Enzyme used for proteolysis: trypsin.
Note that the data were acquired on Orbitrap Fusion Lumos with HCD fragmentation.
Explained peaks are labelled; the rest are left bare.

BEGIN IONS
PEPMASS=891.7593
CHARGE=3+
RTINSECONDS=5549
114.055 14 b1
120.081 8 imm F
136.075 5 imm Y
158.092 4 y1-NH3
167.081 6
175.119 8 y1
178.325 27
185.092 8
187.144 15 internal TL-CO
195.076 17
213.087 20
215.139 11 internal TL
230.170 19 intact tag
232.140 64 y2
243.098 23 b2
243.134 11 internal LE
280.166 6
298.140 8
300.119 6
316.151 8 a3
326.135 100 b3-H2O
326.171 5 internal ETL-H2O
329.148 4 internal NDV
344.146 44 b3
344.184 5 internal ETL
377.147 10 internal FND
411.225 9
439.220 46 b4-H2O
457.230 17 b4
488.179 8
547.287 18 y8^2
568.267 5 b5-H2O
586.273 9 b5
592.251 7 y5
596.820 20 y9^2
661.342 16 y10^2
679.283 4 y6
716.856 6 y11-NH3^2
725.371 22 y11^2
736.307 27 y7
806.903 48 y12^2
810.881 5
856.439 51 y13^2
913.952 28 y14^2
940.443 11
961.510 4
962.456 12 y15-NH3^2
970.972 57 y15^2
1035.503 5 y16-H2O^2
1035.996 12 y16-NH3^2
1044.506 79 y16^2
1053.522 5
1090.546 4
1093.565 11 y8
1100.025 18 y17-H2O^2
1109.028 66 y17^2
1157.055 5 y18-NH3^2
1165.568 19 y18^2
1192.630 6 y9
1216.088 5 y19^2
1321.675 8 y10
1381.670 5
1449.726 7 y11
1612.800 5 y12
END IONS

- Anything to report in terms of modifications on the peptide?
  Yes - acetylation on the N-terminus and a TMT 6/10/11-plex tag on K14.

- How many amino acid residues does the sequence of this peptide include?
  Its length is 21 residues.

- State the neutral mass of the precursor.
  2672.256 Da, calculated as (m/z − 1.00728) × 3.

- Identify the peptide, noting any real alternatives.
  1) [Acetyl]-AETLEFNDVYQEVK[TMT6plex]GSMNDGR	99%

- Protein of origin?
  FACT complex subunit SSRP1 (SSRP1, Q08945), residues 2 to 22.